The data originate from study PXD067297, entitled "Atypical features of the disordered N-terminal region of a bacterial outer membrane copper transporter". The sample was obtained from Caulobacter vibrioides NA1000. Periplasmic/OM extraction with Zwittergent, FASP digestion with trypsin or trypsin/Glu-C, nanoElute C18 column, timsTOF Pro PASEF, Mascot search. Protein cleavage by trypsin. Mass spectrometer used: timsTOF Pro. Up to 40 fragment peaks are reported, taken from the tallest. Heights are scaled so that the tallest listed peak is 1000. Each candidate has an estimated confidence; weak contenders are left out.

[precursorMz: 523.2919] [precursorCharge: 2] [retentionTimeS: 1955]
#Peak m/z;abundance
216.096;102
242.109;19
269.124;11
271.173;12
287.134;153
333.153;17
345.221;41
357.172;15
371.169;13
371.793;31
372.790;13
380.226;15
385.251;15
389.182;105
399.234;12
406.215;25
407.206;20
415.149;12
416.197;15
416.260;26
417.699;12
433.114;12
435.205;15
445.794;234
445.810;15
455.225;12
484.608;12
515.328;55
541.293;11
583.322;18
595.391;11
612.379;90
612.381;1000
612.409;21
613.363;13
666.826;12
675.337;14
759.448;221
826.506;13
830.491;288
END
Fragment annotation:
345.221	y3 +GIR
416.260	y4 +A
515.328	y5 +V
612.381	y6 +P
759.448	y7 +F
380.226	y7++
830.491	y8 +A
216.096	b2 +TN
287.134	b3 +A
271.173	y2-NH3
399.234	y4-NH3
269.124	b3-H2O
333.153	int(NAF)
Top hit: TNAFPVAGIR, 99%
Monoisotopic mass: 1044.5716 Da; Share of listed intensity explained: 71%; Cleavages seen: 6 of 9; Organism: Caulobacter vibrioides; Precursor neutral mass: 1044.569 Da; Termini: one end was not made by the enzyme; Residues whose order the peaks leave open: T1-N2, G8-R10